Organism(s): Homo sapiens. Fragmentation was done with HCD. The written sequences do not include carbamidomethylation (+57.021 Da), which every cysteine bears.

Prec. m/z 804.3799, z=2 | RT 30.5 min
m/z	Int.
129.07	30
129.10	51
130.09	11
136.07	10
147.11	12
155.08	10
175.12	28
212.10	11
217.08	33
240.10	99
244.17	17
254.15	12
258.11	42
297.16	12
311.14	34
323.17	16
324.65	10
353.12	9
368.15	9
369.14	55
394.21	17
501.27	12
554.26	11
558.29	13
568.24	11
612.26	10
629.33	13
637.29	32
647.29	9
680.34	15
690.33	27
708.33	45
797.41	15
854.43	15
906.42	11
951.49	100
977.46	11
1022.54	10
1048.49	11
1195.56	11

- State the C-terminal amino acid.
  Lysine, symbol K.

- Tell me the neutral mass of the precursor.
  1606.745 Da. Working: subtract the proton mass 1.00728 from the m/z, then multiply by 2.

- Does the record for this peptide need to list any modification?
  No modifications to list.

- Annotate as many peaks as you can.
  y1 +K 147.11, y2 +P 244.17, y5 +GEA 501.27, y6 +G 558.29, y7 +A 629.33, y9 +PA 797.41, y10 +G 854.43, y11 +P 951.49, y12 +A 1022.54, b2 +EQ 258.11, y1-H2O 129.10, y1-NH3 130.09, b2-H2O 240.10, b3-H2O 369.14, b5-H2O 568.24, internal-AG 129.07, internal-PG 155.08, internal-AAPG 297.16, internal-APGP 323.17, internal-PGPAA 394.21

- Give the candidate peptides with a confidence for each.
  - EQEQAAPGPAAGGEAPK, 90%

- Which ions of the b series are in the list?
  b2.

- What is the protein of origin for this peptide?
  Brain acid soluble protein 1 (BASP1, P80723), residues 105 to 121.